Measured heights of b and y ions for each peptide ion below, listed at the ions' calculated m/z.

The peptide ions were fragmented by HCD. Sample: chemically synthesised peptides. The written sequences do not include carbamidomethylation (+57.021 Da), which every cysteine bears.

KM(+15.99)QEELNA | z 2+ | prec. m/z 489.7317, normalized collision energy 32
204.098 33 y2
267.123 3 b4++
276.138 11 b2
331.644 9 b5++
404.196 9 b3
533.239 26 b4
662.281 100 b5
775.365 42 b6
889.408 6 b7

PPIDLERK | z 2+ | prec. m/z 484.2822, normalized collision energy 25
435.756 100 y7++
660.367 11 y5
773.452 11 y6
870.504 44 y7

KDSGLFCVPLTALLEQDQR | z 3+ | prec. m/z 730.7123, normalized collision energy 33
175.119 47 y1
244.129 3 b2
303.178 100 y2
394.698 2 y6++
404.687 7 b7++
418.204 13 y3
451.241 3 y7++
454.221 5 b8++
501.267 12 b5
502.747 10 b9++
546.263 34 y4
559.289 5 b10++
609.813 11 b11++
642.351 5 y11++
645.332 8 b12++
648.335 13 b6
675.306 71 y5
788.390 66 y6
808.366 19 b7
901.474 29 y7
907.434 66 b8
972.511 16 y8
1031.517 3 y18++
1073.559 16 y9
1117.571 9 b10
1218.619 3 b11
1283.695 8 y11
1289.656 11 b12

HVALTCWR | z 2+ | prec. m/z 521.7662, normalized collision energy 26
175.119 2 y1
237.135 54 b2
308.172 5 b3
421.256 4 b4
622.277 7 y4
682.334 1 b6
735.361 10 y5
806.398 100 y6
905.466 24 y7

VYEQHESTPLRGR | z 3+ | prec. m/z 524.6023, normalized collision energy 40
175.119 85 y1
232.140 23 y2
263.139 30 b2
299.693 15 y5++
329.153 4 b5++
350.217 10 y6++
392.182 4 b3
393.733 43 y7++
458.254 65 y8++
526.783 100 y9++
590.813 43 y10++
598.378 16 y5
655.334 68 y11++
736.866 41 y12++
786.458 18 y7
915.501 10 y8

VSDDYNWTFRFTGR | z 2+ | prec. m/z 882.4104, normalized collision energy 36
175.119 27 y1
187.108 11 b2
232.140 9 y2
302.135 3 b3
333.188 11 y3
417.162 13 b4
442.741 2 y7++
480.257 15 y4
535.780 9 y8++
580.225 2 b5
592.802 7 y9++
674.333 100 y10++
694.268 3 b6
731.847 52 y11++
789.360 3 y12++
832.876 12 y13++
884.474 3 y7
1184.596 3 y9